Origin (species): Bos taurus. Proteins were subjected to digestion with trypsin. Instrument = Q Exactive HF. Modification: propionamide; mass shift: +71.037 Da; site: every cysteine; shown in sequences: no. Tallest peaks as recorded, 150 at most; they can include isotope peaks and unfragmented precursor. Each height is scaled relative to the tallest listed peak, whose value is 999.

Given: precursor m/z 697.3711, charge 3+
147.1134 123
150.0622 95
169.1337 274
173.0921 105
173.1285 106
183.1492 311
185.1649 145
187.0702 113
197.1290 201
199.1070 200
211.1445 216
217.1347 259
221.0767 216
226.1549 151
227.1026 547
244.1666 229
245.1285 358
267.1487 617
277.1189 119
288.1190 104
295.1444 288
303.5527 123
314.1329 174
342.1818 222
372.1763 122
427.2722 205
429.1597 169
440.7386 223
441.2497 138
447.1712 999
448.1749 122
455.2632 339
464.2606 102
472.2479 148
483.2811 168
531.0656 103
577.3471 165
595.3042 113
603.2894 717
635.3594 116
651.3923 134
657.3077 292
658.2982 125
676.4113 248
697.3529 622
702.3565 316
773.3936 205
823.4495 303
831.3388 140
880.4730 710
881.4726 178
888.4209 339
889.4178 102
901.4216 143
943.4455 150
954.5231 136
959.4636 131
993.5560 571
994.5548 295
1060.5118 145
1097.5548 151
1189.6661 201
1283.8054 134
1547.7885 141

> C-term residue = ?
D, that is, aspartate.

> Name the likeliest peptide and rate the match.
AVVHGIVM[Oxidation]GIPVPFPIPESD
Certainty: firm

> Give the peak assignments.
- 221.0767: y2
- 314.1329: internal PES
- 342.1818: internal PFP
- 429.1597: y4-H2O
- 440.7386: b9 2+
- 441.2497: internal PVPF
- 447.1712: y4
- 448.1749: y4 13C
- 455.2632: internal PFPI
- 464.2606: b5
- 577.3471: b6
- 657.3077: y6
- 676.4113: b7
- 823.4495: b8
- 880.4730: b9
- 881.4726: b9 13C
- 901.4216: y8
- 993.5560: b10
- 994.5548: b10 13C
- 1097.5548: y10
- 1189.6661: b12

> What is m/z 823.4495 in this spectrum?
The peak at m/z 823.4495 is b8: the first 8 residues (AVVHGIVM), charge 1+.